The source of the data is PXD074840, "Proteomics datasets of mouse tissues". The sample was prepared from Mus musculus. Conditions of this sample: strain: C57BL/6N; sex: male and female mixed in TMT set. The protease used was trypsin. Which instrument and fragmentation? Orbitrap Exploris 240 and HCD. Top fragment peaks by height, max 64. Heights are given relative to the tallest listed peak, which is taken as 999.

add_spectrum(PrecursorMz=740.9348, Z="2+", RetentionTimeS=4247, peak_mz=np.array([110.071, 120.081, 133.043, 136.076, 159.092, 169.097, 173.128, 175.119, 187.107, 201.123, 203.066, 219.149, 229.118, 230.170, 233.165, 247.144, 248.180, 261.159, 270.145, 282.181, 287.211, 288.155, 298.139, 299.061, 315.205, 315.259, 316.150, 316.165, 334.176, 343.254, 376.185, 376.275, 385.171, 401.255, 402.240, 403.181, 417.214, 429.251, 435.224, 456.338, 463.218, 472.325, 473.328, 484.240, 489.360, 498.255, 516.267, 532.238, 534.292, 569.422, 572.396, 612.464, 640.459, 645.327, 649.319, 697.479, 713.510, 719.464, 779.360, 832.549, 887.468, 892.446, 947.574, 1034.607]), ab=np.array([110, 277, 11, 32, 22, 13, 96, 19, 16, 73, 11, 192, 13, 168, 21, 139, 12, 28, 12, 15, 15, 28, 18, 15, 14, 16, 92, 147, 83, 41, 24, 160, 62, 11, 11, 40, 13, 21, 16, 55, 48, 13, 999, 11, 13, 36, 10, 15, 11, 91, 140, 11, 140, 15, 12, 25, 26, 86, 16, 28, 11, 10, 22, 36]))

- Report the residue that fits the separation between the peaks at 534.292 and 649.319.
  Measured gap 115.027 versus residue mass 115.027: a match to aspartate (D).

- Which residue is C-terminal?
  It is lysine (K).

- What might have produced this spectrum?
  FVSISDLFVPK(tmt) - confident

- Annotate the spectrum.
  Imm-F at 120.081; int(VS-H2O) at 169.097; int(SI-CO) at 173.128; int(VS) at 187.107; int(SI) at 201.123; int(SD) at 203.066; a2 at 219.149; int(DL) at 229.118; whole tag at 230.170; int(LF-CO) at 233.165; b2 at 247.144; int(LF) at 261.159; int(SIS-H2O) at 270.145; int(SIS) at 288.155; int(ISD-H2O) at 298.139; int(ISD) at 316.150; b3-H2O at 316.165; b3 at 334.176; int(DLF) at 376.185; y1 at 376.275; int(SISD) at 403.181; b4-H2O at 429.251; int(SDLF) at 463.218; y2 at 473.328; b5 at 534.292; y3 at 572.396; b6 at 649.319; y4 at 719.464; y5 at 832.549; y6 at 947.574; y7 at 1034.607

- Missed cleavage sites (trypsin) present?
  Missed sites: 0.

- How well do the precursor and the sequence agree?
  Error +0.7 ppm vs. calculated m/z 740.9343.